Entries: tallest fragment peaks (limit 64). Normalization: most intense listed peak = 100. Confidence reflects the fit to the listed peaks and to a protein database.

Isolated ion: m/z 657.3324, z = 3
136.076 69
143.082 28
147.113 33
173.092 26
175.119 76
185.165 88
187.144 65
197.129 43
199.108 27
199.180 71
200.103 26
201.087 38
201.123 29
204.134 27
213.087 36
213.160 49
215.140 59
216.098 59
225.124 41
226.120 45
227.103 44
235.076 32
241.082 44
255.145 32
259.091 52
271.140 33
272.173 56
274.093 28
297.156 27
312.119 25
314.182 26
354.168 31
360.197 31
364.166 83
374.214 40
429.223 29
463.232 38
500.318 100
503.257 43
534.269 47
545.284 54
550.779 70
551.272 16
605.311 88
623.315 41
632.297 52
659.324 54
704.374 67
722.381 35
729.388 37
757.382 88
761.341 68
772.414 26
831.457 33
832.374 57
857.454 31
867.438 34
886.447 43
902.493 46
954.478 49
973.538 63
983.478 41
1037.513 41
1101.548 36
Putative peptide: LSSRPSEPETNLNSWPR
Posterior probability: 99%
PTMs: none
Theoretical neutral mass: 1968.9654 Da
Error: +5.1 ppm
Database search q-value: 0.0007
Protein: Phosphatase and actin regulator 4 (Phactr4, Q501J7)
Protein positions: 544-560
Measured neutral mass: 1968.975 Da
Residues the ladder does not order: L1-S2, S3-E7, P8-E9, S14-W15
Peak annotations: 175.12: y1; 201.12: b2; 255.15: y2-NH3; 272.17: y2; 545.28: y4; 659.32: y5; 729.39: a7; 757.38: b7; 772.41: y6; 886.45: y7; 983.48: b9

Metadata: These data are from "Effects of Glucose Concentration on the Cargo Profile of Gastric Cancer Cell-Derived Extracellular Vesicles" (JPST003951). The biological material was derived from Mus musculus. Recorded for this sample: strain: GAN-KP gastric cancer cells; material: extracellular vesicles from conditioned medium. Cleaved with trypsin. Run on Q Exactive.